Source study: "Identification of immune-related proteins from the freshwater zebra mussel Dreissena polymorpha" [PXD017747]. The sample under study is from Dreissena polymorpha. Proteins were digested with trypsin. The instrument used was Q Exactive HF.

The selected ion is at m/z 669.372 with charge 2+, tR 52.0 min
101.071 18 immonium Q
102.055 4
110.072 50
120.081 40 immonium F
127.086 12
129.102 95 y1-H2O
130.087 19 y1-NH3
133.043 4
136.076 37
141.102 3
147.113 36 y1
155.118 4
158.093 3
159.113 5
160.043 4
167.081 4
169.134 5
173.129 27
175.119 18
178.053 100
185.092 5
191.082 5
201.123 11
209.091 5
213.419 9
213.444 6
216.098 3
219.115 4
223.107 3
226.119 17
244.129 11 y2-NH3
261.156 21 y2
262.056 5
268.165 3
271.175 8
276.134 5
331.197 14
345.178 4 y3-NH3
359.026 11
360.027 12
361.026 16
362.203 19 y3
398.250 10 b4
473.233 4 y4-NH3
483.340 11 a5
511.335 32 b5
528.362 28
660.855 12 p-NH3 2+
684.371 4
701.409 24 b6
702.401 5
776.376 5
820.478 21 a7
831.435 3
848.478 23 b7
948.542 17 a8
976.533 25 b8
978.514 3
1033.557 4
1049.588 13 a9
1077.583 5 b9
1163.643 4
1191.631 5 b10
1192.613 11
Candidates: {"RLGAIW[Trp->Kynurenin]FQTNK": "probable"}
Monoisotopic mass: 1336.7252 Da | Measured neutral mass: 1336.729 Da